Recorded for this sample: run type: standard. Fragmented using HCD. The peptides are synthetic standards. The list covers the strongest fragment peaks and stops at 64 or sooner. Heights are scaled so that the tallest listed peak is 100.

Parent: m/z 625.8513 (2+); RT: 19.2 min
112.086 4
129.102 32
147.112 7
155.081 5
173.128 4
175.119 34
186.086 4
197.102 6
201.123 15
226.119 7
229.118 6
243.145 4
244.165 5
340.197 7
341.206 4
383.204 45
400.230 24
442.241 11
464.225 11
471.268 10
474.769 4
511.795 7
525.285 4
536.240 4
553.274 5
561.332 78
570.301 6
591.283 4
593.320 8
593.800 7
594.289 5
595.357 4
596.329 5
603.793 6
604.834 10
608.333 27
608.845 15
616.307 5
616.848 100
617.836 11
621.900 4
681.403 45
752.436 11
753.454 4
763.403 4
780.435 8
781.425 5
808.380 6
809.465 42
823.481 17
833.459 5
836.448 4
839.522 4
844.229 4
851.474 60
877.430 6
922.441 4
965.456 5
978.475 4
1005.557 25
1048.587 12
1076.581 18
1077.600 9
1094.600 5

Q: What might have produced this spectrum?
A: EVGRGAPLAPGAR (confident)

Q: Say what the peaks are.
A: y1 (175.119); y4 (400.230); y5 (471.268); y7 (681.403); y7²⁺ (341.206); y8 (752.436); y9 (809.465); y11²⁺ (511.795); y12²⁺ (561.332); b2 (229.118); b4 (442.241); b6 (570.301); b8 (780.435); b9 (851.474); b10²⁺ (474.769); b11 (1005.557); b12 (1076.581); y4-NH3 (383.204); b6-NH3 (553.274); b8-NH3 (763.403); b9-H2O (833.459); a2 (201.123); a9 (823.481); a12 (1048.587); parent-H2O²⁺ (616.848); PG internal (155.081); GAP internal (226.119); immonium R-NH3 (112.086)

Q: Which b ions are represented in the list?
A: b2, b4, b6, b8, b9, b10, b11 and b12.

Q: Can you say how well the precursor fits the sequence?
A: The calculated m/z equals 625.8518; accordingly, the error equals -0.9 ppm.